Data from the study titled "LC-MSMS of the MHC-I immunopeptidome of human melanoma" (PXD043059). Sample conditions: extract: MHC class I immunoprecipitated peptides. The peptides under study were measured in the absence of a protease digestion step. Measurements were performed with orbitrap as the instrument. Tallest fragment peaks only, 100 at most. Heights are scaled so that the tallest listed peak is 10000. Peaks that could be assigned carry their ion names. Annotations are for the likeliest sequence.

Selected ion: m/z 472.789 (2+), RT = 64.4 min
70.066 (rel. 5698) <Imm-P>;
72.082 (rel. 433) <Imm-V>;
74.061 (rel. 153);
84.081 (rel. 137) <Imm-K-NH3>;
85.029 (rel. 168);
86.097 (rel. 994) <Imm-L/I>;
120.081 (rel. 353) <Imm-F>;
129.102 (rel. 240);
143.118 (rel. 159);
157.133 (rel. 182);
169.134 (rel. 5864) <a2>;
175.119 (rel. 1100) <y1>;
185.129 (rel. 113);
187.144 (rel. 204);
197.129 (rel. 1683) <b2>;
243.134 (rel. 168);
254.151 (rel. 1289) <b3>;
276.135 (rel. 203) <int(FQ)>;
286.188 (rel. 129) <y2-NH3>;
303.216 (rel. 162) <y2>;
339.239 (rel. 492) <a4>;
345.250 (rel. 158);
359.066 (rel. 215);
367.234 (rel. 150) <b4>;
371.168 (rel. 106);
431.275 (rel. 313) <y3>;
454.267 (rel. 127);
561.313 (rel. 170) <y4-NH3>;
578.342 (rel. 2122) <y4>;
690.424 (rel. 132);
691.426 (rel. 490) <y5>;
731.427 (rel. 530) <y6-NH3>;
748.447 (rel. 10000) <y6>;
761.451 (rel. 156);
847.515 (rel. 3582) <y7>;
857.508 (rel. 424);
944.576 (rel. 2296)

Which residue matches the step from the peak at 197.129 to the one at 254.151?
A gap of 57.022 fits glycine (G), residue mass 57.021.

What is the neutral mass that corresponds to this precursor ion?
943.563 Da [(m/z − 1.00728) × 2].

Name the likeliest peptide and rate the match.
PVGIFQKR
Estimated confidence: 0.99

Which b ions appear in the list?
b2, b3 and b4.